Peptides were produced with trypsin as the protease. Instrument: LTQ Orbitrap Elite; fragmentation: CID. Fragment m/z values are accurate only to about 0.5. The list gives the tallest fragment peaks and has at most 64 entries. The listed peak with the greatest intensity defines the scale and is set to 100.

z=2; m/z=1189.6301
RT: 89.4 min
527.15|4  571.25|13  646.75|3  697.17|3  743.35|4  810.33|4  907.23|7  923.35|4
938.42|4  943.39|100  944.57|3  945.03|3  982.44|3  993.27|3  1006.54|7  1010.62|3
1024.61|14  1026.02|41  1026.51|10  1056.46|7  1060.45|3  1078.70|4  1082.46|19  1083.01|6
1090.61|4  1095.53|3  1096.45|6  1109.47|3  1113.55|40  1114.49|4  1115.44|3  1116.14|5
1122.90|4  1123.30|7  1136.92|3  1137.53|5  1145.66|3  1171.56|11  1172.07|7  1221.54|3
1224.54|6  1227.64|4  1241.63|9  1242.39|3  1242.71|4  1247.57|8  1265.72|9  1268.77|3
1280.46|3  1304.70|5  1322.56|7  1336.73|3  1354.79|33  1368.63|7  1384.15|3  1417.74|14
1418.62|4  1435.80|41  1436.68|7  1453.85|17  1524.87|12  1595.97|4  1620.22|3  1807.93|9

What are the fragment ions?
- y5, 571.25
- y9, 943.39
- y10, 1056.46
- y11, 1113.55
- y12, 1241.63
- y13, 1354.79
- y14, 1453.85
- y15, 1524.87
- y16, 1595.97
- y21++, 1026.02
- y22++, 1082.46
- b11, 1024.61
- b12, 1137.53
- b13, 1265.72
- b14, 1322.56
- b15, 1435.80
- b19, 1807.93
- y11-H2O, 1095.53
- y11-NH3, 1096.45
- y12-NH3, 1224.54
- y13-H2O, 1336.73
- b11-H2O, 1006.54
- b13-H2O, 1247.57
- b14-H2O, 1304.70
- b15-H2O, 1417.74
- y9 iso1, 944.57
- y11 iso1, 1114.49

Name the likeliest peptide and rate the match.
TLLPDGGEAAVLQGLPSSTPAVER
Confidence: 0.99